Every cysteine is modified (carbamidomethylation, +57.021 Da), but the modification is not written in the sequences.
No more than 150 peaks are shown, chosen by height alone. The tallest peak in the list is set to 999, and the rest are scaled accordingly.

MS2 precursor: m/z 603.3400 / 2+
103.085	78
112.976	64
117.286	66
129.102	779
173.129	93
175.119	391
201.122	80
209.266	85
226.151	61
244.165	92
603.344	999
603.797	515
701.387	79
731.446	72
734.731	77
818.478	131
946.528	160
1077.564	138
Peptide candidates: {"KMQSTLISAAR": 0.99}
Mass error: +4.7 ppm | Explained intensity: 23% | Cleavages seen: 5 of 10 | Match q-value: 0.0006 | Source protein: DNA mismatch repair protein Msh2 (MSH2, P43246) | Protein positions: 491-501 | Protein's organism: Homo sapiens
Labelled peaks: {"175.119": "y1", "946.528": "y9", "1077.564": "y10", "818.478": "y8", "731.446": "y7"}

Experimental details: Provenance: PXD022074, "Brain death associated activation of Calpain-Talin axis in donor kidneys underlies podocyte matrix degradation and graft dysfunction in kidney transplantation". The analysed material came from Homo sapiens. Recorded for this sample: run type: fraction series; material: kidney cortex biopsy, pooled; fraction: gel slice 07. The digest was prepared with trypsin. Instrument = Q Exactive HF.